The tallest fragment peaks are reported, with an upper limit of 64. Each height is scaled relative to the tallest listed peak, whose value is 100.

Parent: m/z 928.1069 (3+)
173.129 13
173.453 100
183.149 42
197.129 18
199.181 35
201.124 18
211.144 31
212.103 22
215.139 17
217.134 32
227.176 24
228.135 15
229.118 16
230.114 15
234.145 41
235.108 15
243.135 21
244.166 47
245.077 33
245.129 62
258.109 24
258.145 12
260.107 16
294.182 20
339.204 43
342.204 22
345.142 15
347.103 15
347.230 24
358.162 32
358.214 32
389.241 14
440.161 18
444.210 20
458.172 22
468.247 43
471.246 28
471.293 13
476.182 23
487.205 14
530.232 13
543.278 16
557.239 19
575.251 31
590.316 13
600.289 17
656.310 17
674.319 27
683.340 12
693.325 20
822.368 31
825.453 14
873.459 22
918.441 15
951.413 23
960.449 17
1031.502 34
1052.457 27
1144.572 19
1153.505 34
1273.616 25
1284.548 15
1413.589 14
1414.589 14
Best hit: MGATDVVPFLPIQEMTTEECNEISK
Conf.: 0.99
Modifications: none; Chemical formula: C119H192N28O42S3; Theoretical neutral mass: 2781.2911 Da; Precursor mass error: +2.8 ppm; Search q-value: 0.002; Protein: glutamate formimidoyltransferase (ftcD, D5RBK0); Species: Fusobacterium nucleatum; Observed mass: 2781.299 Da
Ions assigned:
internal GAT-18	212.103
internal GAT	230.114
y2	234.145
b3	260.107
internal PIQ	339.204
internal GATD	345.142
internal ECN	347.103
y3	347.230
internal PFL	358.214
internal NEIS	444.210
b5-18	458.172
internal PIQE	468.247
b5	476.182
b6-18	557.239
b6	575.251
y5	590.316
b7-18	656.310
b7	674.319
y6	693.325
y7	822.368
b9	918.441
y8	951.413
y9	1052.457
y10	1153.505
y11	1284.548
y12	1413.589
y12 isotope	1414.589

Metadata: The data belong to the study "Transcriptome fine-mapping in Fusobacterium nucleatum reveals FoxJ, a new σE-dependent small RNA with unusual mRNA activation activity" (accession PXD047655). Origin (species): Fusobacterium nucleatum subsp. nucleatum ATCC 23726. Conditions of this sample: strain: ATCC 23726; material: cells; genome: NZ_CP028109.1. Proteolytic enzyme: trypsin. Which instrument and fragmentation? Orbitrap Fusion and HCD.